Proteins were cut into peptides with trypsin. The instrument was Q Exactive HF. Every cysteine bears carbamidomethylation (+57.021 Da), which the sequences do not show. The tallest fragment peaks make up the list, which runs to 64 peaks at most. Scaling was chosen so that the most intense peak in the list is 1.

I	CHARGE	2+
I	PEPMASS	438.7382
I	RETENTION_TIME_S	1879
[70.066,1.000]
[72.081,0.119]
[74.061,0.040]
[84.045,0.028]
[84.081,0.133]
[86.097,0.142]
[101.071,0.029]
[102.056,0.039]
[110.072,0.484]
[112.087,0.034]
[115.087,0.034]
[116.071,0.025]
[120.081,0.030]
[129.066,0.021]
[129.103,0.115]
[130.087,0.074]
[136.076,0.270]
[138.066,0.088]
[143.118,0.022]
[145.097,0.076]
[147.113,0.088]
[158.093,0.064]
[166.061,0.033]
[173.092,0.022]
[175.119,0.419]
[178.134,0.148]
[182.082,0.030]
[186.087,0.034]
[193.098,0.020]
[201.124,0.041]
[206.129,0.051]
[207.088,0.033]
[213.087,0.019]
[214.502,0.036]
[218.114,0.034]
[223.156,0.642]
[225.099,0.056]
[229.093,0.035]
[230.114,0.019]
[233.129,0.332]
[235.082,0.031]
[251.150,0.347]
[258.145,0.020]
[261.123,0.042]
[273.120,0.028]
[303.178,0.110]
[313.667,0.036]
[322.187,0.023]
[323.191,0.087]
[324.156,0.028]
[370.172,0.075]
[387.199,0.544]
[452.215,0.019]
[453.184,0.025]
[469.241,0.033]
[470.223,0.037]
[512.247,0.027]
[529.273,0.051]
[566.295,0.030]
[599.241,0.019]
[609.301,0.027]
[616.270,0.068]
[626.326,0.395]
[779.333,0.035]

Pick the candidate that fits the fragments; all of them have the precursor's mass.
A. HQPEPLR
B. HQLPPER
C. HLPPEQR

C, that is, HLPPEQR. Number of matched b and y ions: 1 for A, 1 for B and 6 for C.

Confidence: 95%
Assigned peaks: 70.066 immonium P | 84.045 immonium E-H2O | 86.097 immonium L/I | 101.071 immonium Q | 102.056 immonium E | 110.072 immonium H | 112.087 immonium R-NH3 | 158.093 y1-NH3 | 175.119 y1 | 223.156 a2 | 251.150 b2 | 303.178 y2 | 313.667 y5++ | 324.156 internal PPE | 452.215 internal PPEQ | 512.247 y4-NH3 | 529.273 y4 | 609.301 y5-NH3 | 626.326 y5